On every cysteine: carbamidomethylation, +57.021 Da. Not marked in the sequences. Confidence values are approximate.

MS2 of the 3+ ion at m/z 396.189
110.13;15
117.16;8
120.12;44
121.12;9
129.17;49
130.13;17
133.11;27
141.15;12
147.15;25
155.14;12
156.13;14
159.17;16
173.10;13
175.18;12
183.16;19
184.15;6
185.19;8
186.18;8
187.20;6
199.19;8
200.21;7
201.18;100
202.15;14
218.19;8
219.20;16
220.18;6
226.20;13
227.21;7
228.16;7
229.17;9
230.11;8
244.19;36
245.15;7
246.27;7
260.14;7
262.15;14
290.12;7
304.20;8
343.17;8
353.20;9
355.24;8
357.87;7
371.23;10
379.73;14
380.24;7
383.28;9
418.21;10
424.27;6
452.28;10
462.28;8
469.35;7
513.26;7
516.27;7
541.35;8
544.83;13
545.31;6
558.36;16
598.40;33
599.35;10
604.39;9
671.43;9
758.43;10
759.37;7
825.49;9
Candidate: DIEACGGTHVK
Estimated confidence: 99%
Next best: none in contention
PTMs: only the fixed ones
Elemental formula: C48H79N15O18S
Theoretical neutral mass: 1185.5448 Da
Share of listed intensity explained: 35%
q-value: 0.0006
Protein: Alanine--tRNA ligase (alaS, A9A565)
Residues: 687-697
Protein's organism: Nitrosopumilus maritimus
Precursor neutral mass: 1185.545 Da
Order not shown by the fragments: D1-I2, E3-A4, G7-T8
Peak labels: 147.15 -> y1, 246.27 -> y2, 383.28 -> y3, 541.35 -> y5, 598.40 -> y6, 758.43 -> y7, 379.73 -> y7 2+, 229.17 -> b2, 129.17 -> y1-H2O, 228.16 -> y2-H2O, 462.28 -> b9-H2O 2+, 201.18 -> a2, 110.13 -> immonium H, 599.35 -> y6 M+1

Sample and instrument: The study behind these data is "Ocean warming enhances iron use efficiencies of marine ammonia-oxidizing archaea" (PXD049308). The origin of the sample is Nitrosopumilus maritimus SCM1. Sample details: strain: SCM1; material: whole cells; medium: trace metal clean medium with 1 mM ammonia. Enzymatic digestion was performed using trypsin. Instrument used: Orbitrap Fusion. Fragments were measured at unit resolution, so match them within 0.5 m/z.